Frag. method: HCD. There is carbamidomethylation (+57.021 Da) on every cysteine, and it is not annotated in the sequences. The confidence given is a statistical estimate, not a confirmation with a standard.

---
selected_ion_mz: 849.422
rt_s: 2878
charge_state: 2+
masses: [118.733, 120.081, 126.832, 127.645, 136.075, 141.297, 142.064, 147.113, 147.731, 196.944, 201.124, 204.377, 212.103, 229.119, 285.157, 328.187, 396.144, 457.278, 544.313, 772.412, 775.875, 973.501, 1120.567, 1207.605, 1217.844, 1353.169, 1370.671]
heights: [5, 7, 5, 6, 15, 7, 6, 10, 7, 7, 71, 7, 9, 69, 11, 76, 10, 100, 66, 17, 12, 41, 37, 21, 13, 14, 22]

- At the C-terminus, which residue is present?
  Lysine, i.e. K.

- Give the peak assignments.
  147.113: y1 +K
457.278: y4 +PNV
544.313: y5 +S
772.412: y7 +DI
973.501: y9 +SN
1120.567: y10 +F
1207.605: y11 +S
1370.671: y12 +Y
229.119: b2 +DI
328.187: b3 +V
201.124: a2
212.103: PN internal
120.081: Imm-F
136.075: Imm-Y

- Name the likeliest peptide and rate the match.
  DIVYSFSNDISPNVK
Confidence in the match: almost certain, 99%
Runners-up: -

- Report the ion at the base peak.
  It is y4 at m/z 457.278: the last 4 residues (PNVK), charge 1+.